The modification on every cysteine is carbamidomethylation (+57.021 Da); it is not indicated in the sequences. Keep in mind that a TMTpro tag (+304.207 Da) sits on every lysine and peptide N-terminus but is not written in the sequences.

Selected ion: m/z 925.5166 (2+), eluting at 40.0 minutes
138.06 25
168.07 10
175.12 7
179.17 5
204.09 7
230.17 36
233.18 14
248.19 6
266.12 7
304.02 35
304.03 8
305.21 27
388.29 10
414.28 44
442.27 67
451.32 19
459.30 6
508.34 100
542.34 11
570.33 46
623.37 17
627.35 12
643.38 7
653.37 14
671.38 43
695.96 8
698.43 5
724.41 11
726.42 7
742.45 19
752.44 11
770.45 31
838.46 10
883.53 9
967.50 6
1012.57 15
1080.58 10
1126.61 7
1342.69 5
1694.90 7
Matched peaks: 305.21: whole tag | 414.28: a1 | 442.27: b1 | 451.32: y1 | 508.34: y2 | 542.34: a2 | 570.33: b2 | 623.37: y3 | 643.38: a3 | 653.37: b3-H2O | 671.38: b3 | 724.41: y4 | 742.45: a4 | 752.44: b4-H2O | 770.45: b4 | 838.46: y5 | 883.53: b5 | 967.50: y6 | 1012.57: b6 | 1080.58: y7 | 1126.61: b7 | 1342.69: b9
Putative peptide: HQTVLENTN[+0.9840]GK
Confidence: firm, 99%
Elemental formula: C67[13C]14H134N18[15N]4O26 | Monoisotopic mass: 1849.0191 Da | Bond coverage: 10 of 10 | Measured neutral mass: 1849.019 Da | Stretches of unproven order: none

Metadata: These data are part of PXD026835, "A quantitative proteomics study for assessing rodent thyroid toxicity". The sample was obtained from Rattus norvegicus. Cleavage enzyme: trypsin. Data were collected with HCD fragmentation on Q Exactive HF.